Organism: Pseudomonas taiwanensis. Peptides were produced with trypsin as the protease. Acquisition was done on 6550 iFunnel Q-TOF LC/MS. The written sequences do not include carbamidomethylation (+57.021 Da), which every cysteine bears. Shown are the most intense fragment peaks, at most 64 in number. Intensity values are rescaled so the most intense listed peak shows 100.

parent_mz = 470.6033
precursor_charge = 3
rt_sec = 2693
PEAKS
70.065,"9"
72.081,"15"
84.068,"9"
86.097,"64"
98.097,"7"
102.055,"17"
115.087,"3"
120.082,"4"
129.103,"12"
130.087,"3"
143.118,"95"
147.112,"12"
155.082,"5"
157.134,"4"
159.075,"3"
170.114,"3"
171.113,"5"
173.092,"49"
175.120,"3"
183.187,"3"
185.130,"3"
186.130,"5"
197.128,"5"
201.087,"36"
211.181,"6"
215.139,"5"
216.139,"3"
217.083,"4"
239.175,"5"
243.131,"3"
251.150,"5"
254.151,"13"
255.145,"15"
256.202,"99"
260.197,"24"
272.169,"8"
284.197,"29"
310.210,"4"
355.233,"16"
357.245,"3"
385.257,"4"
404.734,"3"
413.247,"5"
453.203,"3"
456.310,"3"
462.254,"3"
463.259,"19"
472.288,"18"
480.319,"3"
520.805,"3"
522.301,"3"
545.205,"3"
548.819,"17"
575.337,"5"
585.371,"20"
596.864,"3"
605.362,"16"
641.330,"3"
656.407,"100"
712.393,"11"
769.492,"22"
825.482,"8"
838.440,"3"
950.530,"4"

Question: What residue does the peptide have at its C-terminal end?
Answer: K = lysine.

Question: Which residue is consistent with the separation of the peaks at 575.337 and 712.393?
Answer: The gap is 137.056, which matches histidine (H), residue mass 137.059.

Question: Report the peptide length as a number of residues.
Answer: A total of 13 residues.

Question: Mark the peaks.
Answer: 147.11 -> y1 +K | 260.20 -> y2 +L | 462.25 -> y4 +SD | 575.34 -> y5 +L | 712.39 -> y6 +H | 825.48 -> y7 +I | 413.25 -> y7^2 | 548.82 -> y10^2 +GTI | 605.36 -> y11^2 +I | 201.09 -> b2 +AE | 129.10 -> y1-H2O | 130.09 -> y1-NH3 | 404.73 -> y7-NH3^2 | 173.09 -> a2 | 86.10 -> immonium L/I | 102.06 -> immonium E

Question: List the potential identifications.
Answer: AEIGTIIHLSDLK (secure, 99%)

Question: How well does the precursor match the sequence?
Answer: The deviation from the calculated m/z of 470.6048 is -3.2 ppm.